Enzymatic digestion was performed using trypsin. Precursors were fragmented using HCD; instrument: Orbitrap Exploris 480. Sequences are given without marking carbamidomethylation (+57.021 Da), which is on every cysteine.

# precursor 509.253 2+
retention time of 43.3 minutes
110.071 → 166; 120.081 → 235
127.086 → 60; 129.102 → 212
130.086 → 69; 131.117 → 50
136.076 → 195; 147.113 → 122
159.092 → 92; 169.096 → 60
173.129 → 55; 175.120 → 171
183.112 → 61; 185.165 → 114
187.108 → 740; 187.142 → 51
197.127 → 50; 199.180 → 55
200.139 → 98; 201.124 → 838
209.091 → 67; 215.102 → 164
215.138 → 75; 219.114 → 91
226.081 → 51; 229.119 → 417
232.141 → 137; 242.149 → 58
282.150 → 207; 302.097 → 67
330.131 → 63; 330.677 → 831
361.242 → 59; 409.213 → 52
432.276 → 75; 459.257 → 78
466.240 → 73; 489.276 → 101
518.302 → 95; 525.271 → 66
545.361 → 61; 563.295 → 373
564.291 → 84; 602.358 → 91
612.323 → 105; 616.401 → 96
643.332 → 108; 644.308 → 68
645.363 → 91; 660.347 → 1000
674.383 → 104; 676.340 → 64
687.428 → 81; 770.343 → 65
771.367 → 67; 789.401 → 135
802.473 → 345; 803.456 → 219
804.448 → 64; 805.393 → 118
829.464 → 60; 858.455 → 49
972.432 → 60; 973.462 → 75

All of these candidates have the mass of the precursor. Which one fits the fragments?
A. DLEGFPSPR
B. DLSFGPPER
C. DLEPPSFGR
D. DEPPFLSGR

Which one? C, DLEPPSFGR.

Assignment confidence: very high
Assignments:
- 120.08: imm F
- 175.12: y(1)
- 201.12: a(2)
- 229.12: b(2)
- 232.14: y(2)
- 282.15: y(5)²⁺
- 330.68: y(6)²⁺
- 466.24: y(4)
- 563.30: y(5)
- 660.35: y(6)